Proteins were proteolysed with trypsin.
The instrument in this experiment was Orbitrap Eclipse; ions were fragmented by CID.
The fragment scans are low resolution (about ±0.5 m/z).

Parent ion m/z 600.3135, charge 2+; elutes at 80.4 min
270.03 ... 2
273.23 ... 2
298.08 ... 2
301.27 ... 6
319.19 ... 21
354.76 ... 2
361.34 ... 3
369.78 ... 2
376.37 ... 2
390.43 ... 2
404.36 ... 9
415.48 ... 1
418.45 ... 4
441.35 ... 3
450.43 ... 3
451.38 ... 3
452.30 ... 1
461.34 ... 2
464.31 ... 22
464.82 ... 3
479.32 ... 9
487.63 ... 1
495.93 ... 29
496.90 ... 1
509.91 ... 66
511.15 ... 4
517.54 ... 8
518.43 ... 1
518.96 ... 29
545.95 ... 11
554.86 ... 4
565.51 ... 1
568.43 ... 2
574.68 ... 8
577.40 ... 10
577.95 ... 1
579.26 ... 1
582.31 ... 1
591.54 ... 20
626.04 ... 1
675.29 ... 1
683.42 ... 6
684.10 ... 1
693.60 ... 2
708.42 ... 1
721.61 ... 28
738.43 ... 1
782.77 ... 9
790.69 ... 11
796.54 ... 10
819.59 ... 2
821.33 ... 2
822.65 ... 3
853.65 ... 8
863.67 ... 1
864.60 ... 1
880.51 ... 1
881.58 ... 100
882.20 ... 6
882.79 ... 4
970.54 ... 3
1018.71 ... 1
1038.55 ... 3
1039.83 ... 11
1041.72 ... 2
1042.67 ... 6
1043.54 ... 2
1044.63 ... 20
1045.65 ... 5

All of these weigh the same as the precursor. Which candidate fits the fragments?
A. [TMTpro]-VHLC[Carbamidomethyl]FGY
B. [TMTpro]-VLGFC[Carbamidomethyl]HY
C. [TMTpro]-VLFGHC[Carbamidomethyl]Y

Answer: B ([TMTpro]-VLGFC[Carbamidomethyl]HY). In terms of matched b and y ions, the counts are 5 for A, 12 for B and 8 for C.

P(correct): 0.99
Matched peaks:
301.27: y2-H2O
319.19: y2
376.37: a1
404.36: b1
479.32: y3
509.91: b6 2+
517.54: b2
518.43: b2 M+1
574.68: b3
591.54: precursor-H2O 2+
683.42: y5
693.60: a4
721.61: b4
796.54: y6
853.65: a5
881.58: b5